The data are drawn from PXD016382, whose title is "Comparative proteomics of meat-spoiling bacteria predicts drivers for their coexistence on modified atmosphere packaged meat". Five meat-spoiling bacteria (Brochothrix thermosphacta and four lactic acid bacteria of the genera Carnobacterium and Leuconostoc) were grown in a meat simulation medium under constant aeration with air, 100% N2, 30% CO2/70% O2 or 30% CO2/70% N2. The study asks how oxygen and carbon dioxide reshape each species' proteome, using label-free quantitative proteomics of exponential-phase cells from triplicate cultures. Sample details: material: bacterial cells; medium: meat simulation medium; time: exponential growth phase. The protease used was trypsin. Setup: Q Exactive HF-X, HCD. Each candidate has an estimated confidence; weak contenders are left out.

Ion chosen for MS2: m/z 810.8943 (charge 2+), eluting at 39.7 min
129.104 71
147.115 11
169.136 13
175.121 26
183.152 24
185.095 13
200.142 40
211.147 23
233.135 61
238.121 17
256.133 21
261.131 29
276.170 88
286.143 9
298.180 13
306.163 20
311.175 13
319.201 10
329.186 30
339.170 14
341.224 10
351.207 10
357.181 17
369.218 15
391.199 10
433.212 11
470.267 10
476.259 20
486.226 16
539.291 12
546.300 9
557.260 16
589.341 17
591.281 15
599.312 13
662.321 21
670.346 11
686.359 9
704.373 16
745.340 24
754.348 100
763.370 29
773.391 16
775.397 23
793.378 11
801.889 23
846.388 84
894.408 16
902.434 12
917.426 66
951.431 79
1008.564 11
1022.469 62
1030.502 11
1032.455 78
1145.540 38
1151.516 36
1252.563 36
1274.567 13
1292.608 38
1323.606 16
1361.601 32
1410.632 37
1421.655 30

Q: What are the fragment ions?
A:
175.121: y1 +R
276.170: y2 +T
391.199: y3 +D
591.281: y5 +AE
662.321: y6 +A
763.370: y7 +T
894.408: y8 +M
951.431: y9 +G
1022.469: y10 +A
1151.516: y11 +E
1252.563: y12 +T
1323.606: y13 +A
1410.632: y14 +S
754.348: y15 2+ +P
211.147: b2 +IP
298.180: b3 +S
369.218: b4 +A
470.267: b5 +T
599.312: b6 +E
670.346: b7 +A
1030.502: b11
745.340: y15-H2O 2+
351.207: b4-H2O
183.152: a2
341.224: a4
801.889: prec-H2O 2+
185.095: internal PS
238.121: internal PSA-H2O
256.133: internal PSA
357.181: internal PSAT
486.226: internal PSATE
557.260: internal PSATEA

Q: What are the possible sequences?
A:
1. IPSATEAGMTAAEDTR | 99%
Likely co-fragmented peptide: M[+15.9949]LSDEQESFGYATK (2+, m/z 811.37): y1 147.115, b2 261.131, y3 319.201, y5 539.291, y6 686.359, y7 773.391, y8 902.434, y11 1274.567, y12 1361.601